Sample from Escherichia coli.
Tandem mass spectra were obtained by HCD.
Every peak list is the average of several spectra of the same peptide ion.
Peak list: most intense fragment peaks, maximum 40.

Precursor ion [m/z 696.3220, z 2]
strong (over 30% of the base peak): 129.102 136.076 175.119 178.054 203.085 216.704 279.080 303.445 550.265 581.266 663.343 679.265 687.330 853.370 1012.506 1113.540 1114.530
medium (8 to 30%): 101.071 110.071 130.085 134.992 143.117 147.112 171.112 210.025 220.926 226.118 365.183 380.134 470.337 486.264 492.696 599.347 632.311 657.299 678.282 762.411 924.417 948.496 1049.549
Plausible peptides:
- M[Oxidation]MTSYVIGQAM[Oxidation]K, probability 0.55
- MM[Oxidation]TSYVIGQAM[Oxidation]K, probability 0.40
Positional isomers that this scan does not fully resolve.
Protein: D-alanyl-D-alanine carboxypeptidase DacA (dacA, P0AEB2); Location: 77-88
Assigned peaks, assuming the first: Y immonium (136.076), b2 (279.080), y5 (550.265), y1-H2O (129.102), y6 (663.343), y10+i (1114.530), y9 (1012.506), y10 (1113.540), y10-CH4SO (1049.549), y1 (147.112), b3 (380.134), y7 (762.411), y9-CH4SO (948.496), y6-CH4SO (599.347), y3 (365.183), y1-NH3 (130.085), y5-CH4SO (486.264), Q immonium (101.071)